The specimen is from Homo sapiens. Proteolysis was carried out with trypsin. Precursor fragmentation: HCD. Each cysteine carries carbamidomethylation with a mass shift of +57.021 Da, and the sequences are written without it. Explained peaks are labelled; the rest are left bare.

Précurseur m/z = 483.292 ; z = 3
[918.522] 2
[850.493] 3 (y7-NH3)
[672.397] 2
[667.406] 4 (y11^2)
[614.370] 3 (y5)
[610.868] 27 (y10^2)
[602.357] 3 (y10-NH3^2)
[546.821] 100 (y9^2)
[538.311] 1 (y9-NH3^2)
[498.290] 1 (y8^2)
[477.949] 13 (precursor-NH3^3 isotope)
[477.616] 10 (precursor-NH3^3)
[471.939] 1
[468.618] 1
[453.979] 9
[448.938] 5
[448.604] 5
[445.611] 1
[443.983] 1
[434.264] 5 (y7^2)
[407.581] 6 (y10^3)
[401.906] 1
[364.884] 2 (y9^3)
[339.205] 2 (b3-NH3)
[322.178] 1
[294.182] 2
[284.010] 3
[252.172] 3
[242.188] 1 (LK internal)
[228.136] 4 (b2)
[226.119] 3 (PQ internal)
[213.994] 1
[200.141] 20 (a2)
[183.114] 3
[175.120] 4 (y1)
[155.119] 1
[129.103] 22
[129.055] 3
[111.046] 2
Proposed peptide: NLKPQPRPQTLR, probability 99%
Modified residues: none
Formula: C63H110N22O17
Share of listed intensity explained: 75%
Species: Homo sapiens
Measured neutral mass: 1446.854 Da
Residues the ladder does not order: P6-R7, P8-L11